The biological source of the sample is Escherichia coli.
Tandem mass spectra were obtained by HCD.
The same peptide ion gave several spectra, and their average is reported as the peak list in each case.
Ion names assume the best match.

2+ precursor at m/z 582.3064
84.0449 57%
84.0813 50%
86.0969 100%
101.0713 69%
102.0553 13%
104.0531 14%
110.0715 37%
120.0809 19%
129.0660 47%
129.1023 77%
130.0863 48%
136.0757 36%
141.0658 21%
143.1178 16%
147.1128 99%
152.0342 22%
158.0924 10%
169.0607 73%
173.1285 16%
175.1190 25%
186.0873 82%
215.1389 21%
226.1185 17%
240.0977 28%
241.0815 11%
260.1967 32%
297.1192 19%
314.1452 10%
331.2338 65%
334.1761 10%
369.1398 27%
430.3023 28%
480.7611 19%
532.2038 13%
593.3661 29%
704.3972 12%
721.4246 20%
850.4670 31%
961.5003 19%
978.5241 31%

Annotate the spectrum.
84.0449: imm. E-H2O, 84.0813: imm. K-NH3, 86.0969: imm. L/I, 101.0713: imm. Q, 102.0553: imm. E, 129.1023: y1-H2O, 130.0863: y1-NH3, 136.0757: imm. Y, 147.1128: y1, 158.0924: a2, 169.0607: b2-NH3, 186.0873: b2, 260.1967: y2, 297.1192: b3-NH3, 314.1452: b3, 331.2338: y3, 334.1761: internal YVA, 430.3023: y4, 480.7611: y8-H2O++, 593.3661: y5, 704.3972: y6-NH3, 721.4246: y6, 850.4670: y7, 961.5003: y8-NH3, 978.5241: y8

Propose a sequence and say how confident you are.
GQQEQYVALK (confident, 99%)

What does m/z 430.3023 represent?
m/z 430.3023 is assigned as y4, that is, the last 4 residues (VALK), charge 1+.